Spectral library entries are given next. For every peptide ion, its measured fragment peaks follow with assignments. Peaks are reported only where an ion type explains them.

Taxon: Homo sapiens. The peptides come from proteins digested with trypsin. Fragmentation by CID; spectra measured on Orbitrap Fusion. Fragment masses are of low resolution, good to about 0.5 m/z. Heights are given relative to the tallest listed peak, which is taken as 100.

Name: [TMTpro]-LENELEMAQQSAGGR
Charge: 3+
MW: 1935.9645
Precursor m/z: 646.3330
| No. | m/z | Abundance | Annotation |
| ---: | ---: | ---: | ---: |
| 1 | 232.18 | 17 | y2 |
| 2 | 289.19 | 40 | y3 |
| 3 | 360.18 | 37 | y4 |
| 4 | 361.11 | 11 | y4 isotope |
| 5 | 447.22 | 62 | y5 |
| 6 | 575.34 | 45 | y6 |
| 7 | 582.45 | 70 | b7++ |
| 8 | 617.79 | 100 | b8++ |
| 9 | 681.91 | 18 | b9++ |
| 10 | 703.36 | 47 | y7 |
| 11 | 704.35 | 13 | y7 isotope |
| 12 | 746.05 | 57 | b10++ |
| 13 | 774.46 | 21 | y8 |
| 14 | 780.64 | 21 | b11-H2O++ |
| 15 | 789.54 | 80 | b11++ |
| 16 | 816.09 | 90 | b12-H2O++ |
| 17 | 824.98 | 11 | b12++ |
| 18 | 853.55 | 47 | b13++ |
| 19 | 882.05 | 19 | b14++ |
| 20 | 905.45 | 17 | y9 |
| 21 | 1032.61 | 35 | b6 |
| 22 | 1033.63 | 22 | b6 isotope |
| 23 | 1163.67 | 13 | b7 |
| 24 | 1234.65 | 17 | b8 |
END
Estimated probability: 99%